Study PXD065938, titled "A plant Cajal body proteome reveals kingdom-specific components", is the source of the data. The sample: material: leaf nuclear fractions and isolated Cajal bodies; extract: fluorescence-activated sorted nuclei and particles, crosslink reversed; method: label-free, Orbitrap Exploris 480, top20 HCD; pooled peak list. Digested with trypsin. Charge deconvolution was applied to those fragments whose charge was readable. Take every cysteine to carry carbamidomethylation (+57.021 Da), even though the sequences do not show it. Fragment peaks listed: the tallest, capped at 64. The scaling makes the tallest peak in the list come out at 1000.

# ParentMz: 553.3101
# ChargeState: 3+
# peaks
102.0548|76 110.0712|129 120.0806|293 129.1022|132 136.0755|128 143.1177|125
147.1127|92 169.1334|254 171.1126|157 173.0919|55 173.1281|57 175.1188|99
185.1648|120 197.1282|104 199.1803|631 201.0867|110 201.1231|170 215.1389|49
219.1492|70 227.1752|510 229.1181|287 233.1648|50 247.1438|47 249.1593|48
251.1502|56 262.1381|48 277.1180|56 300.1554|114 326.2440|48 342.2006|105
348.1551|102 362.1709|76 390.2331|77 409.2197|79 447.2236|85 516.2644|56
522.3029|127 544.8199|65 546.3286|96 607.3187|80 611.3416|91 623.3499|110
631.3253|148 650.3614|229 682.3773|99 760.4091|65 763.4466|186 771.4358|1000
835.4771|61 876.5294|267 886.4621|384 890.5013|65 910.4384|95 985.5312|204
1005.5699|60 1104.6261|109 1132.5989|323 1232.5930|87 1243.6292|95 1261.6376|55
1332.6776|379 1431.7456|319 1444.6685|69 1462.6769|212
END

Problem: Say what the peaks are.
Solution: 147.1127 is y1 +K; 262.1381 is y2 +D; 390.2331 is y3 +K; 546.3286 is y5 +GV; 771.4358 is y7 +PQ; 886.4621 is y8 +D; 985.5312 is y9 +V; 1132.5989 is y10 +F; 1261.6376 is y11 +E; 631.3253 is y11++; 1332.6776 is y12 +A; 1431.7456 is y13 +V; 227.1752 is b2 +LL; 326.2440 is b3 +V; 129.1022 is y1-H2O; 1243.6292 is y11-H2O; 199.1803 is a2; 143.1177 is internal VA-CO; 171.1126 is internal VA; 173.0919 is internal AE-CO; 201.0867 is internal AE; 219.1492 is internal FV-CO; 247.1438 is internal FV; 277.1180 is internal EF; 300.1554 is internal VAE; 348.1551 is internal AEF; 362.1709 is internal FVD; 447.2236 is internal VAEF; 102.0548 is immonium E; 120.0806 is immonium F

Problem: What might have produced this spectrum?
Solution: LLVAEFVDPQGVKDK, 0.99